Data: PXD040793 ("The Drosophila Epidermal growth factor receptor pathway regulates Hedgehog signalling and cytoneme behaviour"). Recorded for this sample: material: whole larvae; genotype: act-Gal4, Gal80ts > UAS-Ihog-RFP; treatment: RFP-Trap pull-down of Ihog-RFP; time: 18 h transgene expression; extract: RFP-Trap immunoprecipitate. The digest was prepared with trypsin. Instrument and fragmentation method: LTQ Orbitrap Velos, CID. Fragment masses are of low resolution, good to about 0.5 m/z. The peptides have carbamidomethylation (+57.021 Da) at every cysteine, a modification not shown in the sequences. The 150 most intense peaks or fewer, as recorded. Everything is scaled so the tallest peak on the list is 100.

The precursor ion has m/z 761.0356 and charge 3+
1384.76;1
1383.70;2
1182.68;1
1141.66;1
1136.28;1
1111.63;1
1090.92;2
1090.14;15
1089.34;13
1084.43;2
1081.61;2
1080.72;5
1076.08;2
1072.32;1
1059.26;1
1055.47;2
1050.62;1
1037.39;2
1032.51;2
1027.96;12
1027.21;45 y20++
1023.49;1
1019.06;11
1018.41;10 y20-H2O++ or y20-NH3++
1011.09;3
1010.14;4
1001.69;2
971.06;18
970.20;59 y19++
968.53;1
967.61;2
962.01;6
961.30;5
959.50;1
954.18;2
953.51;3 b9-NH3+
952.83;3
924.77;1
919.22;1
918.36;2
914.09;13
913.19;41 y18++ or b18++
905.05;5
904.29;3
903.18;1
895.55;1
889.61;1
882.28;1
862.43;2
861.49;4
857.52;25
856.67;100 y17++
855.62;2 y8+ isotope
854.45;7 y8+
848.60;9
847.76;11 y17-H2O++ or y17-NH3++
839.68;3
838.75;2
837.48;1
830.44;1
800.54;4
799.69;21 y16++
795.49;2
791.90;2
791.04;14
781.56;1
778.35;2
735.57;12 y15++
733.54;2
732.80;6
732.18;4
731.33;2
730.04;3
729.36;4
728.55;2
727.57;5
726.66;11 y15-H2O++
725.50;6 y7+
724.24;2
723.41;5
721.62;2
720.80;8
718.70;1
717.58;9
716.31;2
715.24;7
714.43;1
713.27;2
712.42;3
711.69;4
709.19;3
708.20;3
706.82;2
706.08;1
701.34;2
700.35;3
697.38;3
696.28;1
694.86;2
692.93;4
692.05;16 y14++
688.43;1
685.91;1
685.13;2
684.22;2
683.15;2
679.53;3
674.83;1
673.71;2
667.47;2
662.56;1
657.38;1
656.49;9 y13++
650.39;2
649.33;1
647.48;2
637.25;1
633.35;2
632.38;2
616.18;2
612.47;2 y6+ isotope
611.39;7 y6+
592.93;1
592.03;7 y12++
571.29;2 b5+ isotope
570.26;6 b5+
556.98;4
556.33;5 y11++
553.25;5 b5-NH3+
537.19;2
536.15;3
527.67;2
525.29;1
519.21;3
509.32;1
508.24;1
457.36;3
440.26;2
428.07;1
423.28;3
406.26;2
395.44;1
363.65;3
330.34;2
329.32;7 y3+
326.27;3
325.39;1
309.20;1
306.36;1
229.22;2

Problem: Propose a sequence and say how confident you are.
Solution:
- NNNNLNQSAEAGSIENPGKPGR - 0.99

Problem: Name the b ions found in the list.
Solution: b5.

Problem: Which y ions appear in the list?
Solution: y3, y6, y7, y8, y11, y12, y13, y14, y15, y16, y17, y19 and y20.